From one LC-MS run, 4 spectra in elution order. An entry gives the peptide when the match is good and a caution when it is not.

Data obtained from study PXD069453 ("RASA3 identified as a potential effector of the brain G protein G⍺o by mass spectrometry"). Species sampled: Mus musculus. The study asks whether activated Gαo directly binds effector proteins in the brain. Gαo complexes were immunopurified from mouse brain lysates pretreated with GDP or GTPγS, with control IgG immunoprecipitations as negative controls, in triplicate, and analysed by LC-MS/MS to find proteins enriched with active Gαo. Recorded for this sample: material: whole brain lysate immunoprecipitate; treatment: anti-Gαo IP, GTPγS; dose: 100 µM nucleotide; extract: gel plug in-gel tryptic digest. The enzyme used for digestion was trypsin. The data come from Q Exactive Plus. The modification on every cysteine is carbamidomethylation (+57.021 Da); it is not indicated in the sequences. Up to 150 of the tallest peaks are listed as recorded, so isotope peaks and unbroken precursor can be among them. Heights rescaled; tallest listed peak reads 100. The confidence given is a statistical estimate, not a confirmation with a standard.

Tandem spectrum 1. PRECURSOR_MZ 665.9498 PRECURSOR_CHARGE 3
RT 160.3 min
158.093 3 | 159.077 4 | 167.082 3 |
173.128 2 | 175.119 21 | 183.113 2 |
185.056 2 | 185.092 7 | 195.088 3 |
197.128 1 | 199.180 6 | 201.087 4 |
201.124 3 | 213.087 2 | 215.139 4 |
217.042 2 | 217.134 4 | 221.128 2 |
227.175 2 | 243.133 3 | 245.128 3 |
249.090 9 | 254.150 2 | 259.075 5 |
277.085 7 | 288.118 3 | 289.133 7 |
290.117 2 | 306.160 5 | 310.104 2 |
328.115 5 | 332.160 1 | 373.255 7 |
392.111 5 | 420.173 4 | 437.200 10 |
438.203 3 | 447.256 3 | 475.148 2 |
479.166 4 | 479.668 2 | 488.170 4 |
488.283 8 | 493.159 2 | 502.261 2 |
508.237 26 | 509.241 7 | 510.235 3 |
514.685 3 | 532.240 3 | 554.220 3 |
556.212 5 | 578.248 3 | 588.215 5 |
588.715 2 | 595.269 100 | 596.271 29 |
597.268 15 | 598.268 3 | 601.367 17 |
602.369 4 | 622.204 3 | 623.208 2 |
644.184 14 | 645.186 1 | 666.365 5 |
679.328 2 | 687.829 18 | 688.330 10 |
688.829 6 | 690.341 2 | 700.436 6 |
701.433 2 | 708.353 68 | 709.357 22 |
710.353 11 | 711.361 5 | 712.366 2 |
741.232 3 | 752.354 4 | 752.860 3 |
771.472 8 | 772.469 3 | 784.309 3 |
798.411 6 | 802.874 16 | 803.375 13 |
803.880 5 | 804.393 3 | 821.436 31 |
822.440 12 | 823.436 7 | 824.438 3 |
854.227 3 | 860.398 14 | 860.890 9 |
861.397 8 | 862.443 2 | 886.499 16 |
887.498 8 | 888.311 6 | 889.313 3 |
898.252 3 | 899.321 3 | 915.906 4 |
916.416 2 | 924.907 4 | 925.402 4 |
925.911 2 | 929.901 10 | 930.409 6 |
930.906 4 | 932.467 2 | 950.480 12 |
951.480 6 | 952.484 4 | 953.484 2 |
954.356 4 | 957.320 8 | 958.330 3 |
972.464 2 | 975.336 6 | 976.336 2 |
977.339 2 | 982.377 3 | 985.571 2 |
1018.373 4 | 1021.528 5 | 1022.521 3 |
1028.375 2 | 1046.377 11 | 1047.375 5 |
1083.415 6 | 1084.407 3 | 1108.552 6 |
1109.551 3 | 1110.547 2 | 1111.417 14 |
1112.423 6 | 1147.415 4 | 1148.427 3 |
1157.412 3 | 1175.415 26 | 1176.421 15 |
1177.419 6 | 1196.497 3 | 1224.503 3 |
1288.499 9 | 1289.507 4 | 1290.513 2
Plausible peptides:
#1 M[+15.9949]EDTEPFSAELLSAMMR + a sodium ion in place of a proton (+21.982 Da) (site open): 90%
Fragment ions:
| m/z | ion |
|---|---|
| 175.119 | y1+ |
| 306.160 | y2+ |
| 437.200 | y3+ |
| 508.237 | y4+ |
| 595.269 | y5+ |
| 708.353 | y6+ |
| 821.436 | y7+ |
| 950.480 | y8+ |
| 1108.552 | y10+ |
| 752.354 | y13++ |
| 802.874 | y14++ |
| 924.907 | y16++ |
| 277.085 | b2+ |
| 392.111 | b3+ |
| 493.159 | b4+ |
| 644.184 | b5+ |
| 741.232 | b6+ |
| 888.311 | b7+ |
| 975.336 | b8+ |
| 1046.377 | b9+ |
| 1175.415 | b10+ |
| 1288.499 | b11+ |
| 158.093 | y1-NH3+ |
| 289.133 | y2-NH3+ |
| 420.173 | y3-NH3+ |
| 578.248 | y5-NH3+ |
| 690.341 | y6-H2O+ |
| 932.467 | y8-H2O+ |
| 502.261 | y9-H2O++ |
| 915.906 | y16-H2O++ |
| 213.087 | b2-CH4SO+ |
| 259.075 | b2-H2O+ |
| 328.115 | b3-CH4SO+ |
| 475.148 | b4-H2O+ |
| 957.320 | b8-H2O+ |
| 982.377 | b9-CH4SO+ |
| 1111.417 | b10-CH4SO+ |
| 1157.412 | b10-H2O+ |
| 1224.503 | b11-CH4SO+ |
| 249.090 | a2+ |
| 1018.373 | a9+ |
| 1147.415 | a10+ |
| 159.077 | internal-SA |
| 173.128 | internal-LS-CO |
| 183.113 | internal-LS-H2O |
| 199.180 | internal-LL-CO |
| 201.087 | internal-AE |
| 201.124 | internal-LS |
| 215.139 | internal-EL-CO |
| 217.134 | internal-PF-CO |
| 227.175 | internal-LL |
| 243.133 | internal-EL |
| 245.128 | internal-PF |
| 288.118 | internal-SAE |
| 290.117 | internal-SAM |
| 332.160 | internal-PFS |
| 532.240 | internal-PFSAE |
| 438.203 | y3+ isotope |
| 509.241 | y4+ isotope |
| 596.271 | y5+ isotope |
| 645.186 | b5+ isotope |
| 709.357 | y6+ isotope |
| 752.860 | y13++ isotope |
| 803.375 | y14++ isotope |
| 803.880 | y14++ 2nd isotope |
| 822.440 | y7+ isotope |
| 823.436 | y7+ 2nd isotope |
| 824.438 | y7+ 3rd isotope |
| 889.313 | b7+ isotope |
| 916.416 | y16-H2O++ isotope |
| 925.402 | y16++ isotope |
| 925.911 | y16++ 2nd isotope |
| 951.480 | y8+ isotope |
| 952.484 | y8+ 2nd isotope |
| 953.484 | y8+ 3rd isotope |
| 958.330 | b8-H2O+ isotope |
| 976.336 | b8+ isotope |
| 977.339 | b8+ 2nd isotope |
| 1047.375 | b9+ isotope |
| 1109.551 | y10+ isotope |
| 1110.547 | y10+ 2nd isotope |
| 1112.423 | b10-CH4SO+ isotope |
| 1148.427 | a10+ isotope |
| 1176.421 | b10+ isotope |
| 1177.419 | b10+ 2nd isotope |
| 1289.507 | b11+ isotope |
| 1290.513 | b11+ 2nd isotope |

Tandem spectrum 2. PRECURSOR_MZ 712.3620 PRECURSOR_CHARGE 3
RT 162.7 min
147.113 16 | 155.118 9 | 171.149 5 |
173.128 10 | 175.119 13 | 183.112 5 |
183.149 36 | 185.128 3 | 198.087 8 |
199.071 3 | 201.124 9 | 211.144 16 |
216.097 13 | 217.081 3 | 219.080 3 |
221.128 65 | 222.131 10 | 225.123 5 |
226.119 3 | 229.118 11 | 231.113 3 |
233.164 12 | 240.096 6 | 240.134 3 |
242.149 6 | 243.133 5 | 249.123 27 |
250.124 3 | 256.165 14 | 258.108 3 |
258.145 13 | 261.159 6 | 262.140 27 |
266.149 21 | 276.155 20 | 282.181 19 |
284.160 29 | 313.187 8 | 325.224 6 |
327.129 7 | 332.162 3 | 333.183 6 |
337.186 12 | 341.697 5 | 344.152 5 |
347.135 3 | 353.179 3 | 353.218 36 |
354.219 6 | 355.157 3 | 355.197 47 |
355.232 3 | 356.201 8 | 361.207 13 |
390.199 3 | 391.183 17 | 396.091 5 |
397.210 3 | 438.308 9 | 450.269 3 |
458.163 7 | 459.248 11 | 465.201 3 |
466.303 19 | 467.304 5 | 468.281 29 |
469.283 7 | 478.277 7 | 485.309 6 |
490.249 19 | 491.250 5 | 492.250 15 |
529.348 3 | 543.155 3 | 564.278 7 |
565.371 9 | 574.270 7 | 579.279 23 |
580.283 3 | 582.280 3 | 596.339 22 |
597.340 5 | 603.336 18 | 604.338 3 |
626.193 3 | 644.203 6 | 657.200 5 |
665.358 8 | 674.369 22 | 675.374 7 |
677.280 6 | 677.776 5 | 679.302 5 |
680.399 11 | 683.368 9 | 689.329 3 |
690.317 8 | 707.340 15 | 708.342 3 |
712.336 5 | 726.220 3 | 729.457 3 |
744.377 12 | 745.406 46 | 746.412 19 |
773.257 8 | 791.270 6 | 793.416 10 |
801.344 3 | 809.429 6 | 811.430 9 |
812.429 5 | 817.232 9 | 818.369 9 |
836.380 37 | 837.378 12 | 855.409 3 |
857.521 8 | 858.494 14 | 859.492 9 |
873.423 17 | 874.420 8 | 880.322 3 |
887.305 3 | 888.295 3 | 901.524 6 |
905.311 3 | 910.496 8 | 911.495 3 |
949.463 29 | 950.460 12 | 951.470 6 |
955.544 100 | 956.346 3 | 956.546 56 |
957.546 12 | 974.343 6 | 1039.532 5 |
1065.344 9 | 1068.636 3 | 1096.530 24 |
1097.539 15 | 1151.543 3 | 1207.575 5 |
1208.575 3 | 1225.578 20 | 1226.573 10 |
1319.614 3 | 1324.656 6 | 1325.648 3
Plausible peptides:
#1 [+42.0106]-LQALQSQVEFLEQSMVDK: 80%
Fragment ions:
| m/z | ion |
|---|---|
| 147.113 | y1+ |
| 262.140 | y2+ |
| 361.207 | y3+ |
| 492.250 | y4+ |
| 579.279 | y5+ |
| 707.340 | y6+ |
| 836.380 | y7+ |
| 949.463 | y8+ |
| 1096.530 | y9+ |
| 1225.578 | y10+ |
| 284.160 | b2+ |
| 355.197 | b3+ |
| 468.281 | b4+ |
| 596.339 | b5+ |
| 683.368 | b6+ |
| 811.430 | b7+ |
| 910.496 | b8+ |
| 1039.532 | b9+ |
| 689.329 | y6-H2O+ |
| 690.317 | y6-NH3+ |
| 818.369 | y7-H2O+ |
| 1207.575 | y10-H2O+ |
| 266.149 | b2-H2O+ |
| 337.186 | b3-H2O+ |
| 450.269 | b4-H2O+ |
| 665.358 | b6-H2O+ |
| 793.416 | b7-H2O+ |
| 256.165 | a2+ |
| 313.187 | internal-QAL |
| 347.135 | internal-QSM |
| 390.199 | internal-EFL |
| 356.201 | b3+ isotope |
| 469.283 | b4+ isotope |
| 580.283 | y5+ isotope |
| 597.340 | b5+ isotope |
| 708.342 | y6+ isotope |
| 812.429 | b7+ isotope |
| 837.378 | y7+ isotope |
| 911.495 | b8+ isotope |
| 950.460 | y8+ isotope |
| 951.470 | y8+ 2nd isotope |
| 1097.539 | y9+ isotope |
| 1208.575 | y10-H2O+ isotope |
| 1226.573 | y10+ isotope |

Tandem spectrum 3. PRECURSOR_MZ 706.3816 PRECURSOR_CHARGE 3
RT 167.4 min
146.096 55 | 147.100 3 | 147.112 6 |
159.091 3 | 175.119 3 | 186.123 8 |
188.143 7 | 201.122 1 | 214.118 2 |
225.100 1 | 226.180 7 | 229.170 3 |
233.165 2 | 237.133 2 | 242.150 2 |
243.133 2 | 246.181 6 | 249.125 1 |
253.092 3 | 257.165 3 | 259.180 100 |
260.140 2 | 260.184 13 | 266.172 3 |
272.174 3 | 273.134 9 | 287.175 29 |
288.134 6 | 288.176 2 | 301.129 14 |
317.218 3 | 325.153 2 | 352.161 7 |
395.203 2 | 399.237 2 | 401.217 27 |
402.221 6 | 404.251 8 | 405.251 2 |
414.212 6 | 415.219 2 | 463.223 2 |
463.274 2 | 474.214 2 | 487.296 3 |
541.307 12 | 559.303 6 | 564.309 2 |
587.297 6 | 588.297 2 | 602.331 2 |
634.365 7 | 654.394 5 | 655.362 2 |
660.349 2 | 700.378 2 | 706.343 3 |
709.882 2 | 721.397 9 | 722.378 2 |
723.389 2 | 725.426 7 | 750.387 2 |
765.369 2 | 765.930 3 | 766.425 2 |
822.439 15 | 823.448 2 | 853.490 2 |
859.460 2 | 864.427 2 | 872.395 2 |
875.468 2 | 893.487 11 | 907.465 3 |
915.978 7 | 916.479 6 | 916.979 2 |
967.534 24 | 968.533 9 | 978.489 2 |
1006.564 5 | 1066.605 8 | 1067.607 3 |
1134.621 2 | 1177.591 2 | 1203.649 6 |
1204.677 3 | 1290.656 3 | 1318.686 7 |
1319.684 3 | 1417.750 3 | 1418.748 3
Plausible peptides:
#1 [+26.0157]-LFNWIVDHVNQALHSAVK: 85%
Precursor mass error: +0.6 ppm
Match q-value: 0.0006
Fragment ions:
| m/z | ion |
|---|---|
| 147.112 | y1+ |
| 246.181 | y2+ |
| 317.218 | y3+ |
| 404.251 | y4+ |
| 541.307 | y5+ |
| 654.394 | y6+ |
| 725.426 | y7+ |
| 853.490 | y8+ |
| 967.534 | y9+ |
| 1066.605 | y10+ |
| 1203.649 | y11+ |
| 602.331 | y11++ |
| 1318.686 | y12+ |
| 1417.750 | y13+ |
| 765.930 | y14++ |
| 915.978 | y16++ |
| 287.175 | b2+ |
| 401.217 | b3+ |
| 587.297 | b4+ |
| 700.378 | b5+ |
| 907.465 | y16-NH3++ |
| 259.180 | a2+ |
| 559.303 | a4+ |
| 186.123 | internal-VN-CO |
| 214.118 | internal-VN |
| 225.100 | internal-HS |
| 237.133 | internal-HV |
| 253.092 | internal-DH |
| 273.134 | internal-NW-CO |
| 301.129 | internal-NW |
| 352.161 | internal-VDH |
| 395.203 | internal-HSAV |
| 399.237 | internal-WIV |
| 414.212 | internal-NWI |
| 159.091 | W immonium |
| 260.184 | a2+ isotope |
| 288.176 | b2+ isotope |
| 402.221 | b3+ isotope |
| 405.251 | y4+ isotope |
| 415.219 | internal-NWI isotope |
| 588.297 | b4+ isotope |
| 766.425 | y14++ isotope |
| 916.479 | y16++ isotope |
| 916.979 | y16++ 2nd isotope |
| 968.533 | y9+ isotope |
| 1067.607 | y10+ isotope |
| 1319.684 | y12+ isotope |
| 1418.748 | y13+ isotope |

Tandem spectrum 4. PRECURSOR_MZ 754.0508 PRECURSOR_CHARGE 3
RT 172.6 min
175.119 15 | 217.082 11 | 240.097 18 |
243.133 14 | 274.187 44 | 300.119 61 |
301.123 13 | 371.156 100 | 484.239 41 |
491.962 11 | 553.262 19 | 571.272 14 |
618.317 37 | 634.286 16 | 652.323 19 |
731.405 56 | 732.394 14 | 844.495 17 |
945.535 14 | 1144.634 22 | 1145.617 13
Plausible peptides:
#1 [+26.0157]-TGDAISVMSEVAQTLLTQDVR: 90%
Precursor mass error: -4.9 ppm
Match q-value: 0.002
Fragment ions:
| m/z | ion |
|---|---|
| 175.119 | y1+ |
| 274.187 | y2+ |
| 618.317 | y5+ |
| 731.405 | y6+ |
| 844.495 | y7+ |
| 945.535 | y8+ |
| 1144.634 | y10+ |
| 300.119 | b3+ |
| 371.156 | b4+ |
| 484.239 | b5+ |
| 571.272 | b6+ |
| 553.262 | b6-H2O+ |
| 652.323 | b7-H2O+ |
| 217.082 | internal-SE |
| 301.123 | b3+ isotope |